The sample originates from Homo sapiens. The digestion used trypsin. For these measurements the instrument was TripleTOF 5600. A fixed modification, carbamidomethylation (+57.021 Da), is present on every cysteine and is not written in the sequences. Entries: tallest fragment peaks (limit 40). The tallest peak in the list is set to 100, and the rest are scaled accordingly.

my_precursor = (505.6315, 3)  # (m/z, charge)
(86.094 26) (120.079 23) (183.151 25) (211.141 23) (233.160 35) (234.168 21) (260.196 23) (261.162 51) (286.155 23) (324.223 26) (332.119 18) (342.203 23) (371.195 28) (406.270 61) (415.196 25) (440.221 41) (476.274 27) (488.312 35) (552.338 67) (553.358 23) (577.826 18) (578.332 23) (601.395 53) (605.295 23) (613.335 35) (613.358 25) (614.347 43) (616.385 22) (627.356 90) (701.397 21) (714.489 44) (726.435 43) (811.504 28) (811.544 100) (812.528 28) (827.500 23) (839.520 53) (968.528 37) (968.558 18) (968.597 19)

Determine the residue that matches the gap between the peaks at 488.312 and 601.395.
The separation is 113.083, consistent with leucine or isoleucine (L/I) at residue mass 113.084.

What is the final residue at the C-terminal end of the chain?
Lysine [K].

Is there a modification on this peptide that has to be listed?
No, none to report.

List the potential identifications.
LAADFSVPLIIDIK
Posterior probability: 99%
Runners-up: none

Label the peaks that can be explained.
260.196: y2, 488.312: y4, 601.395: y5, 714.489: y6, 811.544: y7, 406.270: y7^2, 701.397: y13^2, 371.195: b4, 605.295: b6, 342.203: internal IID, 552.338: internal PLIID, 86.094: immonium L/I, 120.079: immonium F